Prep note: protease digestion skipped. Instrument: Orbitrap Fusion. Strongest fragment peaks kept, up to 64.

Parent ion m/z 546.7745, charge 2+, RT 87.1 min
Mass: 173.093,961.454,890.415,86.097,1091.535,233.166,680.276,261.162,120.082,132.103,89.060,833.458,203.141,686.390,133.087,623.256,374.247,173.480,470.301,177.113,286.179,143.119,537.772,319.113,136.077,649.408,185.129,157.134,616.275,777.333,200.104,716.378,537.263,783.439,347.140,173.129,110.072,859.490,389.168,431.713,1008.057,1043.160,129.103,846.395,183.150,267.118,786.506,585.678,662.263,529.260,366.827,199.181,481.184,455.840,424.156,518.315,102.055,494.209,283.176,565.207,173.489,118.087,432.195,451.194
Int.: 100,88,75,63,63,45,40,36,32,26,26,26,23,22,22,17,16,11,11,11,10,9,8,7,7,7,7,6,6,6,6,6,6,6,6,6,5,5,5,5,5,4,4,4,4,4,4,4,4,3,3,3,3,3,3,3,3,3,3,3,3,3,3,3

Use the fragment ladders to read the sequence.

For precursor m/z 546.7745 and charge 2+: neutral mass 1091.534 Da.

Starting from water plus a proton (19.018), the y series reads from the C-terminus:
y1 132.103: +113.085 = L/I
y2 203.141: +71.038 = A
y? 470.301: +267.160 = a gap that this step does not resolve
End of the y ladder to MH+: 622.24 = a gap that this step does not resolve

The b ladder begins at 1.007 (a proton) and is read from the N-terminus:
b2 200.104: +199.097 = a gap, perhaps A + Q
b3 347.140: +147.036 = M(+15.99)
b4 494.209: +147.069 = F
b5 623.256: +129.047 = E
b6 680.276: +57.020 = G
b7 777.333: +97.057 = P
b8 890.415: +113.082 = L/I
b9 961.454: +71.039 = A
Beyond the last b ion, up to the whole peptide (MH+, less water): 113.08 = L/I

Partial sequence: [gap 199.097]M[Oxidation]FEGPLAL. I and L are not distinguished.

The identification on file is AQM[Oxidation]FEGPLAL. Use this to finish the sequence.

AQ accounts for the 199.097 gap (calc. 199.096).
Its calculated mass is 1091.532 Da, and the precursor gives 1091.534.

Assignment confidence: very high
Peak assignments:
m/z 86.097: L/I immonium
m/z 102.055: E immonium
m/z 120.082: F immonium
m/z 132.103: y1+
m/z 185.129: y2-H2O+
m/z 200.104: b2+
m/z 203.141: y2+
m/z 347.140: b3+
m/z 424.156: int. M[Oxidation]FE
m/z 470.301: y5+
m/z 494.209: b4+
m/z 537.772: p-H2O++
m/z 616.275: b6-CH4SO+
m/z 623.256: b5+
m/z 662.263: b6-H2O+
m/z 680.276: b6+
m/z 777.333: b7+
m/z 890.415: b8+
m/z 961.454: b9+